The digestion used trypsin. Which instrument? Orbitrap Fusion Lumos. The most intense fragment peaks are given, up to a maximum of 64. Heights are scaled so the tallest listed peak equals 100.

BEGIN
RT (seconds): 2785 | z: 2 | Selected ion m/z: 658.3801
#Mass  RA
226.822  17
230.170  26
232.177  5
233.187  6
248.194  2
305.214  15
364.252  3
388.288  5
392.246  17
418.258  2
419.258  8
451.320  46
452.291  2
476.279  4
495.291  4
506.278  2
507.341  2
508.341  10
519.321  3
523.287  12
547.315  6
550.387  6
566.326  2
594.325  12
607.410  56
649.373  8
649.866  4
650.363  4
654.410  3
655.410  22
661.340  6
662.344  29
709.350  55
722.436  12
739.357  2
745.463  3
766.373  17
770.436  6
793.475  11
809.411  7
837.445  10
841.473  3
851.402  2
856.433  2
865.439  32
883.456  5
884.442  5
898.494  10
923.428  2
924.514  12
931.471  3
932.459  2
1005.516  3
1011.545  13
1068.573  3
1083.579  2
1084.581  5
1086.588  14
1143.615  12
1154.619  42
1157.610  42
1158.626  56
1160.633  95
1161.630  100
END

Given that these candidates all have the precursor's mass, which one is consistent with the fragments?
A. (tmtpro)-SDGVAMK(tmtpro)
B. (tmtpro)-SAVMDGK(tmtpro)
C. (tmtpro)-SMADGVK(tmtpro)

(tmtpro)-SMADGVK(tmtpro), option C. b and y ions with a match: 4 for A, 5 for B and 12 for C.

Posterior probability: 99%
Annotation: 305.214 intact tag, 364.252 a1, 392.246 b1, 451.320 y1, 495.291 a2, 523.287 b2, 550.387 y2, 566.326 a3, 594.325 b3, 607.410 y3, 649.373 p-18^2, 649.866 p-17^2, 650.363 p-17^2 isotope, 709.350 b4, 722.436 y4, 766.373 b5, 793.475 y5, 837.445 a6, 865.439 b6, 924.514 y6